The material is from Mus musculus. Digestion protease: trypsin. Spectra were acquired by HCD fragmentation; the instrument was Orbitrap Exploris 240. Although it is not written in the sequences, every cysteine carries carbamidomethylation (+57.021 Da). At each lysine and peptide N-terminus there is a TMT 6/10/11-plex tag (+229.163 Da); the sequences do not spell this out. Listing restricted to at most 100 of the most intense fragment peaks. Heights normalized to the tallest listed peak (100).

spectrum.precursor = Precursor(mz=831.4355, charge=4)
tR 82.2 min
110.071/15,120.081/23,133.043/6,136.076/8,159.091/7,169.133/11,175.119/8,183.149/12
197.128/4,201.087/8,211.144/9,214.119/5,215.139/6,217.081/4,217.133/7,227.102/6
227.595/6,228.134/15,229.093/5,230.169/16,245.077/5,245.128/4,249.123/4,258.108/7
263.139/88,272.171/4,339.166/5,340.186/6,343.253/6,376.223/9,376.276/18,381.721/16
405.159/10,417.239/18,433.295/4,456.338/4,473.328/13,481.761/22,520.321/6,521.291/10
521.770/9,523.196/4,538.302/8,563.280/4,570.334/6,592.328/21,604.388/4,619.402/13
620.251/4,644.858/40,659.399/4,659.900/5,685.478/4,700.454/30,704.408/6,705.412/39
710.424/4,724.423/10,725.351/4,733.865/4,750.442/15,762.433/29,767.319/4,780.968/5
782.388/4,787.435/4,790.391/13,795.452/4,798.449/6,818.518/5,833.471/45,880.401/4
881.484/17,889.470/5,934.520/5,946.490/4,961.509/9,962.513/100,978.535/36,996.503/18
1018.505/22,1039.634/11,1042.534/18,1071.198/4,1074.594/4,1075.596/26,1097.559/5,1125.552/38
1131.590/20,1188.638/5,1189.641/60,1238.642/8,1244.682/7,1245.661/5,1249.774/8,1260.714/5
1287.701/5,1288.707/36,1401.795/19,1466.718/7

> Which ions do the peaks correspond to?
y(1) 175.119, y(2) 272.171, y(5) 570.334, y(7) 798.449, y(9) 1042.534, y(9)++ 521.770, b(2) 521.291, b(3) 592.328, b(4) 705.412, b(5) 762.433, b(6) 833.471, b(7) 962.513, b(8) 1075.596, b(9) 1189.641, b(10) 1288.707, b(11) 1401.795, y(8)-CH4SO 881.484, y(9)-CH4SO 978.535, a(7) 934.520, a(10) 1260.714, GAE internal 258.108, PFC internal 405.159, FCSQ internal 523.196, PFCSQ internal 620.251, PFCSQF internal 767.319, imm F 120.081, imm C(cam) 133.043, imm Y 136.076, tag ion 230.169

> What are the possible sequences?
YQALGAELNVLPFCSQFIPM(ox)EVINAPR (prob. 99%)

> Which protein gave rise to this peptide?
Cytosolic 10-formyltetrahydrofolate dehydrogenase (Aldh1l1, Q8R0Y6), residues 73 to 99.

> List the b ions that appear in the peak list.
b2, b3, b4, b5, b6, b7, b8, b9, b10 and b11.